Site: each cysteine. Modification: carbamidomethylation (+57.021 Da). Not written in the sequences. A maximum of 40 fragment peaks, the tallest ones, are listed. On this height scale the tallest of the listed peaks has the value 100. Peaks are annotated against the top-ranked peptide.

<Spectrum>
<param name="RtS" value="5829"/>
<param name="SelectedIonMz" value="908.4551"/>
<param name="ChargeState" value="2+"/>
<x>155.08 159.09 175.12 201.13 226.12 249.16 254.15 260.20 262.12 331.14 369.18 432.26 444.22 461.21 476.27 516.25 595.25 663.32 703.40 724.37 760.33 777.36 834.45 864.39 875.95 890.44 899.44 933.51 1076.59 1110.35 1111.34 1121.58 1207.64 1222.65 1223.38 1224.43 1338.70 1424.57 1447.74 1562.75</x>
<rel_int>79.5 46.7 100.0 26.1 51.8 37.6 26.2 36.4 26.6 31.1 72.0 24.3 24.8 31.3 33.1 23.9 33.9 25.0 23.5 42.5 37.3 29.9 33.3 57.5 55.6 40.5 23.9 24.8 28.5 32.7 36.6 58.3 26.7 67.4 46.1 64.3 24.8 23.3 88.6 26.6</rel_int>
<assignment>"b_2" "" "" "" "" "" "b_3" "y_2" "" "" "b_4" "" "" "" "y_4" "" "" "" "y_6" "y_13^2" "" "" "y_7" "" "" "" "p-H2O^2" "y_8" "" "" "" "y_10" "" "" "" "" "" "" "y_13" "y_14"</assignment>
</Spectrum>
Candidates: {"GPVDPQTGMVMNITDLK": 0.99}
Mods: none | Theoretical neutral mass: 1814.8907 Da | Precursor error: +2.7 ppm | Bond coverage: 9 of 16 | Neutral mass: 1814.896 Da

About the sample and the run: The sample comes from Bombyx mori. Sample conditions: material: whole animal; time: pupa, day 3 post-pupation; stage: pupa. Proteins were proteolysed with trypsin. MS instrument: Orbitrap Exploris 480 | fragmentation: HCD.